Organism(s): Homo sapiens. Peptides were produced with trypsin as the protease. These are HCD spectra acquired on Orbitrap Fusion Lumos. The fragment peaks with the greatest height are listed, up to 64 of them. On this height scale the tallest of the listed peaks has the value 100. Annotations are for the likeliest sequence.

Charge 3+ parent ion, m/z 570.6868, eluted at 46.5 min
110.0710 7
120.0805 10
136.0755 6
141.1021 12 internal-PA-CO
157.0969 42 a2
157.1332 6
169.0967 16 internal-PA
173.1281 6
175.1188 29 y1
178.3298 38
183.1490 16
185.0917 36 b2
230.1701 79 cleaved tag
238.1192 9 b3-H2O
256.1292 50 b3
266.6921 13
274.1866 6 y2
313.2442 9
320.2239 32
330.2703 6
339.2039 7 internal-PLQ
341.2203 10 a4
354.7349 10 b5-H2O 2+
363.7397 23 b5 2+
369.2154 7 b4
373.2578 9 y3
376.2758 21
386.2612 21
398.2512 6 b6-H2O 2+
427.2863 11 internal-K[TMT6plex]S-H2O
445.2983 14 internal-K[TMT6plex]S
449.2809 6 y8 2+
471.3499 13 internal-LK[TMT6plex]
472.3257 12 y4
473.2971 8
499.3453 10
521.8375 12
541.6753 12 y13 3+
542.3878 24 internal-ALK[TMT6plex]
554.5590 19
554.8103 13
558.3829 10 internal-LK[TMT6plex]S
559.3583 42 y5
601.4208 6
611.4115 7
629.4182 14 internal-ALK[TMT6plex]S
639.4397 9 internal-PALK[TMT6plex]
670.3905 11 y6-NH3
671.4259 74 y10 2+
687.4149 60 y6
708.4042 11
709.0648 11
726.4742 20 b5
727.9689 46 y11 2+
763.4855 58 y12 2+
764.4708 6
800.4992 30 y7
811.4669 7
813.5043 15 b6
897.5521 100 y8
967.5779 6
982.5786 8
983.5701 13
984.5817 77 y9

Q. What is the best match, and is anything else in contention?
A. SPALK[TMT6plex]SPLQSVVVR, near certain